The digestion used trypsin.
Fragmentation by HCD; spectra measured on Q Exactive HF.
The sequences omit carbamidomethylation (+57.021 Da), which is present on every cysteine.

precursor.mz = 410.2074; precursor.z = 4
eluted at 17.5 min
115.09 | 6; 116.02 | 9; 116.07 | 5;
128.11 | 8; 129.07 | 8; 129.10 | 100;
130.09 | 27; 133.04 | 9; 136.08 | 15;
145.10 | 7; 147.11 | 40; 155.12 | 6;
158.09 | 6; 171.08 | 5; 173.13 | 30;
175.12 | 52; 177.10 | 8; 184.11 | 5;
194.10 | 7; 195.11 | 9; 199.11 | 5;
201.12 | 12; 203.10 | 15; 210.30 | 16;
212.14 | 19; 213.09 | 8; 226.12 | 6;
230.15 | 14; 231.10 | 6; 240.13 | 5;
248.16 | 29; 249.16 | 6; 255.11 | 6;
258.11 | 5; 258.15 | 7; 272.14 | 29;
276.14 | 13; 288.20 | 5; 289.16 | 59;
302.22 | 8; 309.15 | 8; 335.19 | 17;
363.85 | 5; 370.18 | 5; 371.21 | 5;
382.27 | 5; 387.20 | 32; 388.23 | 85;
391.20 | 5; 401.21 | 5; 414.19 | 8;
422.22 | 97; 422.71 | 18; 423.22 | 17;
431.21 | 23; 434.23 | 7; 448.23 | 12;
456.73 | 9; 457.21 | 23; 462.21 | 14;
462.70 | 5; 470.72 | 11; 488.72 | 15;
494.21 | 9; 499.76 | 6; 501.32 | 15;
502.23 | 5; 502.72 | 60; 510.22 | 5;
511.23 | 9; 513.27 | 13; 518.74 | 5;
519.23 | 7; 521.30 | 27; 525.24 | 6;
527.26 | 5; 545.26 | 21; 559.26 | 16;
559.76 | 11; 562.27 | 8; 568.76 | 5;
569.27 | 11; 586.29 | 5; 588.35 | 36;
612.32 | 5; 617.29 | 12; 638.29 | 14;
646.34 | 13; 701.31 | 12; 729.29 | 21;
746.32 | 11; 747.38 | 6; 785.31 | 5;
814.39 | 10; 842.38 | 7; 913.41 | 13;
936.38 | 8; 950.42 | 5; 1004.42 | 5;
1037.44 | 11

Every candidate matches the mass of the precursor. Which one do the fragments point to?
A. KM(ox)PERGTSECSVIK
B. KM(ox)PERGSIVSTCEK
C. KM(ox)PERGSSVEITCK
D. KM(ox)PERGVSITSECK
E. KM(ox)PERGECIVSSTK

The answer is E. Number of matched b and y ions: 3 for A, 3 for B, 4 for C, 3 for D and 11 for E.

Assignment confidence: 0.99
Peak identities:
  116.07 y2-NH3²⁺
  129.10 y1-H2O
  130.09 y1-NH3
  133.04 Imm-C(cam)
  147.11 y1
  203.10 y4-NH3²⁺
  212.14 b2-CH4SO
  230.15 y2-H2O
  248.16 y2
  276.14 b2
  335.19 y3
  414.19 b7-NH3²⁺
  422.22 y4
  422.71 b7²⁺
  494.21 b8-NH3²⁺
  502.23 b4
  502.72 b8²⁺
  521.30 y5
  559.26 b9²⁺
  569.27 int(PERGE)
  1004.42 b8